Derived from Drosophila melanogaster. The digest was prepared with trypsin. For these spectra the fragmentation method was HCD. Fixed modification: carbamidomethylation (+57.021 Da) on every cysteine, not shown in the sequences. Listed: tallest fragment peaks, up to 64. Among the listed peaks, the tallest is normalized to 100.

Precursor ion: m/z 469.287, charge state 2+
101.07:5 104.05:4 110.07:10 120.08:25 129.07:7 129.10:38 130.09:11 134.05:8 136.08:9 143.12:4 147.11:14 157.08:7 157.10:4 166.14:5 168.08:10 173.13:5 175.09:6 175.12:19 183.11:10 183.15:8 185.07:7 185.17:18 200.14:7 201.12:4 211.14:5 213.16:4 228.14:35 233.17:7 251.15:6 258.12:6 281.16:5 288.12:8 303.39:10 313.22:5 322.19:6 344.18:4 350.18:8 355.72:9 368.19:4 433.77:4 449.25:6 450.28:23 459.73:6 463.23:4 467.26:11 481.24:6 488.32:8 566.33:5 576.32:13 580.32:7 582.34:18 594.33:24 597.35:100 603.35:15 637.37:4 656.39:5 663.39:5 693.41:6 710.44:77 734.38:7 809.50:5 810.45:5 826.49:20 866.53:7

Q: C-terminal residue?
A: K, that is, lysine.

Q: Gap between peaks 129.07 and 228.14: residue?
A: The two peaks differ by 99.07; this matches valine (V), residue mass 99.07.

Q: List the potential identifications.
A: AGVIFFRK
Estimated probability: 99%

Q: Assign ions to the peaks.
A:
a2+ 101.07
imm. F 120.08
b2+ 129.07
y1-H2O+ 129.10
y1-NH3+ 130.09
y1+ 147.11
internal GV 157.10
internal VI-CO 185.17
a3+ 200.14
internal VI 213.16
b3+ 228.14
y5++ 355.72
y7++ 433.77
y3+ 450.28
y4-NH3+ 580.32
y4+ 597.35
y5-NH3+ 693.41
y5+ 710.44
y6+ 809.50
y7+ 866.53

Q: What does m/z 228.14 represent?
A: mz=228.14; ion=b3+; description=the first 3 residues (AGV), charge 1+

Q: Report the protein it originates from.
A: Serine hydroxymethyltransferase (Shmt, Q9W457), residues 319 to 326 (not unique: other genes encoding it, 1).

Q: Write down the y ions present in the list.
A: y1, y3, y4, y5, y6 and y7.